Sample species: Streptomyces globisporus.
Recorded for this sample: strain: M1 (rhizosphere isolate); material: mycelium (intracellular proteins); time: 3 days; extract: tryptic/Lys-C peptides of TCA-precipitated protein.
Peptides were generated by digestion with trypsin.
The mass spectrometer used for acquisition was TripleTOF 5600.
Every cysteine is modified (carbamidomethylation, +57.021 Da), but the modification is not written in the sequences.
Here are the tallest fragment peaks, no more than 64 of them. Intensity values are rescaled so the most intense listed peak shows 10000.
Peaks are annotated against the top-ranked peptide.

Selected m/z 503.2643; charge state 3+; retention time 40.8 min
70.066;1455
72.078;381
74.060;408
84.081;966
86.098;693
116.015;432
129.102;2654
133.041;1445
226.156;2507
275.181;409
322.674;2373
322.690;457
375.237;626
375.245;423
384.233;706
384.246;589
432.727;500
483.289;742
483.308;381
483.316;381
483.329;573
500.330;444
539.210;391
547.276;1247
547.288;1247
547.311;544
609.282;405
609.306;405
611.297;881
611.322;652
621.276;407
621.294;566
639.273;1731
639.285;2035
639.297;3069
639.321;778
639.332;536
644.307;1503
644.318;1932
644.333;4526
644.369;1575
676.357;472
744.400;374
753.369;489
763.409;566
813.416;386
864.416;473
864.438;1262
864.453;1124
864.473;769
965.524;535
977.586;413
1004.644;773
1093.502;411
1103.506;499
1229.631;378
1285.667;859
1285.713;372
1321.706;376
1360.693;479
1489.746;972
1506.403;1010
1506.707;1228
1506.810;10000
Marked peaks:
y3 +VTR: 375.237
y5 +GD: 547.288
y6(2+) +P: 322.674
b5: 639.297
b7 +PK: 864.438
b7(2+): 432.727
a5: 611.297
P immonium: 70.066
T immonium: 74.060
K-NH3 immonium: 84.081
Leading candidate: MRTYSPKPGDVTR
ID confidence: good, 90%
Chemical formula: C64H106N20O20S
Calculated mass: 1506.7613 Da
Intensity explained: 19%
Backbone bonds with an ion: 4 of 12
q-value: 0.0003
Species: Streptomyces globisporus
Neutral mass: 1506.771 Da
Order taken from the database: M1-S5, P6-K7, G9-D10, V11-R13